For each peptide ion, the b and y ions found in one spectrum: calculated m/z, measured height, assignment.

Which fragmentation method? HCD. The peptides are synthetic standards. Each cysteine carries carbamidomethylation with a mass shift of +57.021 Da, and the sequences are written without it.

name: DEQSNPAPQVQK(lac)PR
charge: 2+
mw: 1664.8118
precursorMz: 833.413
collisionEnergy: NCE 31
# m/e  Rel. Int.  Annotation
1092.6160  100  y9
924.5261  96  y7
373.1354  28  b3
245.0768  24  b2
272.1717  20  y2
462.7667  19  y7^2+
995.5632  18  y8
1293.6909  16  y11
1206.6589  12  y10
600.3464  11  y4
460.1674  9  b4
472.2878  8  y3
699.4148  7  y5
742.3002  7  b7
175.1190  7  y1
498.2853  5  y8^2+
827.4734  5  y6
546.8116  4  y9^2+
574.2103  2  b5
603.8331  2  y10^2+
671.2631  1  b6
711.3784  1  y12^2+
1421.7495  1  y12
967.4116  1  b9

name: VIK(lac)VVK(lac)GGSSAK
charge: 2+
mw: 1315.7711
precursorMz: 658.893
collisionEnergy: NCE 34
# m/e  Rel. Int.  Annotation
805.4414  100  y8
904.5098  98  y9
413.2758  75  b3
1104.6259  74  y10
706.3730  61  y7
506.2569  54  y6
213.1598  18  b2
512.3442  13  b4
552.8166  11  y10^2+
147.1128  11  y1
449.2354  7  y5
305.1819  7  y3
392.2140  7  y4
218.1499  4  y2
609.3586  4  y11^2+
1217.7100  3  y11

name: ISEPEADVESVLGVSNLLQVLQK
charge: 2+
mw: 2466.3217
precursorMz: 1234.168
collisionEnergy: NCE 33
# m/e  Rel. Int.  Annotation
1198.7155  100  y11
1311.7994  76  y12
1042.6255  66  y9
615.3824  45  y5
1497.8999  39  y14
388.2554  38  y3
487.3239  33  y4
1626.9425  33  y15
728.4665  30  y6
275.1714  21  y2
841.3938  17  b8
1141.6940  16  y10
742.3254  14  b7
1410.8679  13  y13
841.5505  13  y7
955.5935  13  y8
147.1128  11  y1
201.1234  10  b2
1726.0109  9  y16
627.2985  9  b6
330.1660  9  b3
1841.0378  8  y17
970.4364  7  b9
1156.5369  5  b11
1069.5887  5  y20^2+
556.2613  4  b5
1912.0750  4  y18
427.2187  3  b4

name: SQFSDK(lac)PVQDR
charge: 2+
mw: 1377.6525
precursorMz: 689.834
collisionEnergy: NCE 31
# m/e  Rel. Int.  Annotation
216.0979  100  b2
614.3256  74  y5
1016.5007  57  y8
1163.5691  56  y9
175.1190  48  y1
814.4418  40  y6
418.2045  21  y3
929.4687  18  y7
363.1663  15  b3
290.1459  14  y2
450.1983  2  b4
565.2253  1  b5
407.7245  1  y6^2+
517.2729  1  y4
646.3175  1  y10^2+

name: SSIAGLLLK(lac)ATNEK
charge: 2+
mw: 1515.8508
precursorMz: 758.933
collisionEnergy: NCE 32
# m/e  Rel. Int.  Annotation
875.4833  100  y7
988.5673  94  y8
762.3992  84  y6
562.2831  84  y5
1158.6729  77  y10
1229.7100  49  y11
147.1128  38  y1
491.2460  35  y4
359.1925  25  b4
1101.6514  25  y9
416.2140  23  b5
276.1554  17  y2
288.1554  17  b3
529.2980  14  b6
390.1983  14  y3
494.7873  11  y8^2+
175.0713  11  b2
955.5823  7  b9
642.3821  5  b7
1127.6670  2  b11

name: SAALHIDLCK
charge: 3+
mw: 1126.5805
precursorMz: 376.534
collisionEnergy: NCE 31
# m/e  Rel. Int.  Annotation
393.2024  100  y6^2+
485.2629  69  y8^2+
648.3385  50  y5
159.0764  42  b2
147.1128  42  y1
449.7444  36  y7^2+
785.3975  34  y6
307.1435  25  y2
520.7815  24  y9^2+
535.2545  22  y4
420.2275  19  y3
480.2565  5  b5
230.1135  4  b3
898.4815  3  y7
708.3675  2  b7
240.6319  1  b5^2+
324.6729  1  y5^2+

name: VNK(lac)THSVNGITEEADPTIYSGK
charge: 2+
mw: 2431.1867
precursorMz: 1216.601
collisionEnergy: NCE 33
# m/e  Rel. Int.  Annotation
765.4141  100  y7
454.2296  80  y4
291.1663  47  y3
739.3734  33  b6
952.4847  24  b8
204.1343  21  y2
1122.5902  19  b10
414.2347  18  b3
1667.7871  18  b15
567.3137  17  y5
652.3413  16  b5
1481.7230  15  b13
147.1128  14  y1
951.4782  14  y9
838.4418  13  b7
1310.6111  10  y12
880.4411  10  y8
1009.5061  9  b9
1352.6804  9  b12

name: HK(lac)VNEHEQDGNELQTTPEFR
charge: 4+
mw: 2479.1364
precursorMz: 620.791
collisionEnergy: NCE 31
# m/e  Rel. Int.  Annotation
745.3187  100  b12^2+
548.2827  65  y4
750.3781  57  y6
680.7974  52  b11^2+
322.1874  26  y2
878.4366  24  y7
274.6450  19  y4^2+
338.1823  18  b2
649.3304  16  y5
623.7760  14  b10^2+
595.2653  13  b9^2+
175.1190  13  y1
801.8608  11  b13^2+
409.2012  9  b6^2+
497.2149  8  b12^3+
817.3951  7  b6
680.3362  6  b5
537.7518  6  b8^2+
437.2507  5  b3
473.7225  5  b7^2+
451.2299  5  y3
946.4377  5  b7
551.2936  4  b4
325.1689  3  y5^2+
1189.5232  2  b9
865.8901  2  b14^2+
397.1793  1  b9^3+
1246.5447  1  b10
611.2784  1  b15^3+
991.5208  1  y8
1120.5634  1  y9

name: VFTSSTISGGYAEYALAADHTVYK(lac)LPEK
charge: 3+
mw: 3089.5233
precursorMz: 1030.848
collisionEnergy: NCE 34
# m/e  Rel. Int.  Annotation
373.2082  100  y3
247.1441  35  b2
147.1128  21  y1
1443.7478  18  y12
486.2922  18  y4
348.1918  17  b3
1627.8690  16  y14
1372.7107  15  y11
1186.6466  15  y9
849.4716  14  y6
814.4381  13  y14^2+
686.4083  11  y5
1790.9324  11  y15
1049.5878  10  y8
1301.6736  10  y10
276.1554  9  y2
1556.8319  8  y13
948.5400  8  y7
435.2238  5  b4
1178.0789  5  y21^2+
1463.6689  5  b14
425.2395  4  y6^2+

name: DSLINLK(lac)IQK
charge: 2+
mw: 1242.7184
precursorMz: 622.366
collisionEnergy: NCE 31
# m/e  Rel. Int.  Annotation
815.4985  100  y6
316.1503  71  b3
928.5826  59  y7
588.3715  44  y4
388.2554  35  y3
147.1128  33  y1
203.0663  30  b2
701.4556  25  y5
429.2344  24  b4
275.1714  13  y2
1041.6666  9  y8
543.2773  5  b5
856.4775  4  b7
464.7949  4  y7^2+
656.3614  3  b6
521.3370  2  y8^2+

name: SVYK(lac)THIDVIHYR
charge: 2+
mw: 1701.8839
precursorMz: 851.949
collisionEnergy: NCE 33
# m/e  Rel. Int.  Annotation
1153.6113  100  y9
1052.5636  92  y8
915.5047  74  y7
802.4206  71  y6
175.1190  48  y1
687.3937  45  y5
758.8990  41  y11^2+
475.2412  33  y3
1353.7274  22  y10
526.7855  22  y8^2+
1016.5048  22  b8
588.3253  21  y4
577.3093  21  y9^2+
338.1823  19  y2
788.3937  19  b6
187.1077  17  b2
677.3673  16  y10^2+
1516.7906  15  y11
350.1711  11  b3

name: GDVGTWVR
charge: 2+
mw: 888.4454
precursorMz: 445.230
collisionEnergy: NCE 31
# m/e  Rel. Int.  Annotation
618.3358  100  y5
561.3143  24  y4
175.1190  18  y1
717.4042  16  y6
460.2667  15  y3
173.0557  13  b2
274.1874  8  y2
272.1241  5  b3
329.1456  2  b4
281.1608  2  y4^2+
430.1932  1  b5
715.3409  1  b7

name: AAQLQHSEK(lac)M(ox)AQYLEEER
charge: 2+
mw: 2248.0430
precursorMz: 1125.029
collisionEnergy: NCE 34
# m/e  Rel. Int.  Annotation
271.1401  100  b3
175.1190  39  y1
304.1616  36  y2
838.3941  29  y6
384.2242  29  b4
1037.4899  22  y8
433.2041  21  y3
143.0815  15  b2

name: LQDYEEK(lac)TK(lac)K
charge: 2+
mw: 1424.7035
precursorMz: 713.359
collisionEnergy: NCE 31
# m/e  Rel. Int.  Annotation
242.1499  100  b2
357.1768  43  b3
448.2766  38  y3
147.1128  28  y1
347.2289  26  y2
648.3926  19  y4
777.4352  19  y5
1069.5411  15  y7
1184.5681  11  y8
906.4778  10  y6
520.2402  3  b4
1279.6052  2  b9
640.3063  1  b9^2+
389.2213  1  y5^2+
656.8170  1  y9^2+
1079.4891  1  b8